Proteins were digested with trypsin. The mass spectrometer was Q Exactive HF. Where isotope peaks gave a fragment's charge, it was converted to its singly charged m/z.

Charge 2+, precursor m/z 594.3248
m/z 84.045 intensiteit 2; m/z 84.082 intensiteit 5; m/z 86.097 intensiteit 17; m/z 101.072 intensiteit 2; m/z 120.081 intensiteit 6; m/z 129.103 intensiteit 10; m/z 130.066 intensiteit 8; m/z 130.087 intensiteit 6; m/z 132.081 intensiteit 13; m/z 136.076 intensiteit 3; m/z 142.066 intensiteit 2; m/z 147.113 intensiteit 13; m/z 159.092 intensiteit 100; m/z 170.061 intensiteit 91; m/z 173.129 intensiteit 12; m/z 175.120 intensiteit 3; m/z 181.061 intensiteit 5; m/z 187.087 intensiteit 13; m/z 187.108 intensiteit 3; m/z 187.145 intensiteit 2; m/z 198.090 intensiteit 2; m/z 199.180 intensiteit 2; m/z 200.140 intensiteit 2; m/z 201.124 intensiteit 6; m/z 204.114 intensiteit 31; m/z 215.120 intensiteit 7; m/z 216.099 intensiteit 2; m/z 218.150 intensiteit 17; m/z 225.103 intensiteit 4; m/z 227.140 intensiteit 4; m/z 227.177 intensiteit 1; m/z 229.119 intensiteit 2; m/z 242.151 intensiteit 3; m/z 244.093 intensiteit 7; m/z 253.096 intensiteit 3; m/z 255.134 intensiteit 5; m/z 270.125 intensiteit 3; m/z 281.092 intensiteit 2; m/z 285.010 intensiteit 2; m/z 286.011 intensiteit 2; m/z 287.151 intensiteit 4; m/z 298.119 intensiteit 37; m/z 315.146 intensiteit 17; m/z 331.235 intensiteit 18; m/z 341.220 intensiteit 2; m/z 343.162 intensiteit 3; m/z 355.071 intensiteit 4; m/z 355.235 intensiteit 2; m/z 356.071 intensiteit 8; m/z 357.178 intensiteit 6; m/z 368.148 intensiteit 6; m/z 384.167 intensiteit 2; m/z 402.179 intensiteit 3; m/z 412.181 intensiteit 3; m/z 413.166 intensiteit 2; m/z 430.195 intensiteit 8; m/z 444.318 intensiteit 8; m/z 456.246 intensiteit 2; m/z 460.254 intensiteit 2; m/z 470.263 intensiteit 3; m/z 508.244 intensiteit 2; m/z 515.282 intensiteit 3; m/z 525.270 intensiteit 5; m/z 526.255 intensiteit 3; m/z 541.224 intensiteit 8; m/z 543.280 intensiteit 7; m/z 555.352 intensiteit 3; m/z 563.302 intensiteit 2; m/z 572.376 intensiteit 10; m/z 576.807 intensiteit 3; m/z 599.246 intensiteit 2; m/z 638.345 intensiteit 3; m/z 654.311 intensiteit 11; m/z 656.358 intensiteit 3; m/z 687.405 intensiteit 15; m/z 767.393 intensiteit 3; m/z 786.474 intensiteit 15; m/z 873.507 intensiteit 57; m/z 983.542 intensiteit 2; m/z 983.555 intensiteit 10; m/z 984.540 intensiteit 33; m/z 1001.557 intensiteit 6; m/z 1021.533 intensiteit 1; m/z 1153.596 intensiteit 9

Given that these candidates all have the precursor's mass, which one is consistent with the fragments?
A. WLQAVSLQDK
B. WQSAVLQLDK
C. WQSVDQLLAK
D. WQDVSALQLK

C fits best. Ion matches (b and y): 2 for A, 6 for B, 11 for C and 5 for D.

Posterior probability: 99%
Peak labels:
- Q-NH3 immonium, 84.045
- K-NH3 immonium, 84.082
- L/I immonium, 86.097
- Q immonium, 101.072
- y1-H2O, 129.103
- y1-NH3, 130.087
- y1, 147.113
- W immonium, 159.092
- internal SV, 187.108
- internal QS-H2O, 198.090
- internal LL-CO, 199.180
- y2-H2O, 200.140
- y2-NH3, 201.124
- internal QS, 216.099
- y2, 218.150
- internal LL, 227.177
- internal QL, 242.151
- internal DQ, 244.093
- a2, 287.151
- b2-NH3, 298.119
- b2, 315.146
- y3, 331.235
- internal VDQ, 343.162
- internal QLL, 355.235
- internal DQL, 357.178
- b3-H2O, 384.167
- b3, 402.179
- internal QSVD, 430.195
- y4, 444.318
- internal VDQL, 456.246
- internal DQLL, 470.263
- y5-NH3, 555.352
- y5, 572.376
- b5-NH3, 599.246
- y6, 687.405
- y7, 786.474
- y8, 873.507
- y9-H2O, 983.555
- y9-NH3, 984.540
- y9, 1001.557